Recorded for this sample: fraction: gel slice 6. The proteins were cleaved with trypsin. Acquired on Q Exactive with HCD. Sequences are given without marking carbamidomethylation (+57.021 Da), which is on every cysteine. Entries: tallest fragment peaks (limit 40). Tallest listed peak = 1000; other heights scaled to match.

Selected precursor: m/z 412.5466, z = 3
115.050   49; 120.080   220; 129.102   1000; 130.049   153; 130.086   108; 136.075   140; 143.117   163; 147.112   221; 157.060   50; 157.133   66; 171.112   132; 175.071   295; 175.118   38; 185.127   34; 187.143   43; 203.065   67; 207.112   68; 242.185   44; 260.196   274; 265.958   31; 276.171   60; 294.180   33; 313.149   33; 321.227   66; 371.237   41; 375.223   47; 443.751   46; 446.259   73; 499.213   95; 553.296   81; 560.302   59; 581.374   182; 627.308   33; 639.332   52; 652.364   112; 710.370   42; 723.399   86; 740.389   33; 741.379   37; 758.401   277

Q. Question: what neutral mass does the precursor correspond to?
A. Computed: 1234.618 Da. Method: (m/z − 1.00728) × 3.

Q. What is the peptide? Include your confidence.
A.
* DSFKPTNADLK, 99%

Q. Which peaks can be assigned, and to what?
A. imm. F = 120.080, y1-H2O = 129.102, y1-NH3 = 130.086, y1 = 147.112, a2 = 175.071, b2 = 203.065, y2-H2O = 242.185, y2 = 260.196, int. PTN = 313.149, y3 = 375.223, y8++ = 443.751, y4 = 446.259, int. PTNAD = 499.213, y5 = 560.302, y7-H2O = 740.389, y7-NH3 = 741.379, y7 = 758.401

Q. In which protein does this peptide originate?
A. Enoyl-CoA hydratase/isomerase domain-containing protein (DDB_G0287741, Q54JY1, Dictyostelium discoideum), residues 39 to 49.

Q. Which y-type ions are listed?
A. y1, y2, y3, y4, y5, y7 and y8.

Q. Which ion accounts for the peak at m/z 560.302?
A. The annotation at m/z 560.302 is y5, which stands for the last 5 residues (NADLK), charge 1+.